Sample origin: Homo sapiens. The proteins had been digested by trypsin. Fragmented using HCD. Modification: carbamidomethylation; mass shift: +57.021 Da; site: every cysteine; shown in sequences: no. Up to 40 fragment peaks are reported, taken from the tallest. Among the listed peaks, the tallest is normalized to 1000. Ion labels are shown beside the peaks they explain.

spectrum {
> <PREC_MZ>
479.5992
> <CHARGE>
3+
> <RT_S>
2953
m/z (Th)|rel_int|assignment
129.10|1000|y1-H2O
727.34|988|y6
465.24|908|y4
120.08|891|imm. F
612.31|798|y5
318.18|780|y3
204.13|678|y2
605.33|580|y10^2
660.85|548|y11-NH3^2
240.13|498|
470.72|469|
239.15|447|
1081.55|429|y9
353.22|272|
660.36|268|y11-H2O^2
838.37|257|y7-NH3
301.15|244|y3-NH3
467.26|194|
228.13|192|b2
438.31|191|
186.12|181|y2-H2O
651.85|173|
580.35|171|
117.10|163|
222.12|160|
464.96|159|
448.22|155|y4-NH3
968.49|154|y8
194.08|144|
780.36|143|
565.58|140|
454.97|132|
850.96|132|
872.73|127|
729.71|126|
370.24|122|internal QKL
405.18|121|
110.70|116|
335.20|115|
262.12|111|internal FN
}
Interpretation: VQKLLQDFFNGK (high)
PTMs: none | Chemical formula: C67H105N17O18 | Calculated mass: 1435.7823 Da | Taxon: Homo sapiens | Observed mass: 1435.776 Da